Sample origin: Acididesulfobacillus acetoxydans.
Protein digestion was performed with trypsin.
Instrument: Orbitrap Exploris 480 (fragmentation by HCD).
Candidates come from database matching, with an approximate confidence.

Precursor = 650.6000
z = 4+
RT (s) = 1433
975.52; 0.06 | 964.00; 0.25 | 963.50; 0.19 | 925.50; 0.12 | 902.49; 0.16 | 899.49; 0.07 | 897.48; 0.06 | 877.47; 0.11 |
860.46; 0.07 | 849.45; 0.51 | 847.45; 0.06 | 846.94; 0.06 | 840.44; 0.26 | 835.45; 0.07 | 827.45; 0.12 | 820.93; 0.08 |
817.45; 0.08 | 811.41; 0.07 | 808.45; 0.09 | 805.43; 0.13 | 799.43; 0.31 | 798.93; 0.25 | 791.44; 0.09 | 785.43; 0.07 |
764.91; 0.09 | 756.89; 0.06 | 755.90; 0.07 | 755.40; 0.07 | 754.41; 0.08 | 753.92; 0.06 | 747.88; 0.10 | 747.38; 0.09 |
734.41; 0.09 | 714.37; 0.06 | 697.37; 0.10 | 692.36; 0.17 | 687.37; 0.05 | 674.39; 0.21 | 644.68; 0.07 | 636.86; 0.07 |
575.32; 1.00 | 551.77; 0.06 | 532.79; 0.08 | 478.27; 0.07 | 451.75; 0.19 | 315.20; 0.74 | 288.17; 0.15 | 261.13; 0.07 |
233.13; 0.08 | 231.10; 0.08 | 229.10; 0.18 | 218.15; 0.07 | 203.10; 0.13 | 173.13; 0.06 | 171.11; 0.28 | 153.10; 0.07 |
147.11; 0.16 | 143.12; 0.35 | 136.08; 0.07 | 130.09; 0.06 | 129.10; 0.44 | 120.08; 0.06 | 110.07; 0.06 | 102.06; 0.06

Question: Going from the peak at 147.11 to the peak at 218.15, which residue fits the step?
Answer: The spacing of 71.04 matches alanine (A), whose residue mass is 71.04.

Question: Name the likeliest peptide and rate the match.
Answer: AVLDKM(ox)EAQLRPVETPMVPYPAK, 0.99

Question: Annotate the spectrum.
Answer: 102.06 (immonium E) | 129.10 (y1-H2O) | 130.09 (y1-NH3) | 136.08 (immonium Y) | 143.12 (a2) | 147.11 (y1) | 153.10 (b2-H2O) | 171.11 (b2) | 203.10 (internal ET-CO) | 218.15 (y2) | 229.10 (internal PM) | 231.10 (internal ET) | 233.13 (internal PY-CO) | 261.13 (internal PY) | 288.17 (y5^2) | 315.20 (y3) | 451.75 (y8^2) | 478.27 (y4) | 575.32 (y5) | 674.39 (y6) | 734.41 (b13^2) | 798.93 (b14^2) | 799.43 (b14^2+i) | 805.43 (y7) | 840.44 (b15-H2O^2) | 849.45 (b15^2) | 902.49 (y8) | 963.50 (b17^2) | 964.00 (b17^2+i)

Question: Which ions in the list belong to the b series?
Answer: b2, b13, b14, b15 and b17.

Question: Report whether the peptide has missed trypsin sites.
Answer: No cut occurred after K5, so the count is 1.

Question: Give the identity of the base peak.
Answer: m/z 575.32 is assigned as y5, that is, the last 5 residues (PYPAK), charge 1+.

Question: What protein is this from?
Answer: Uncharacterized protein (DEACI_1604, A0A8S0WXG5), residues 2 to 24.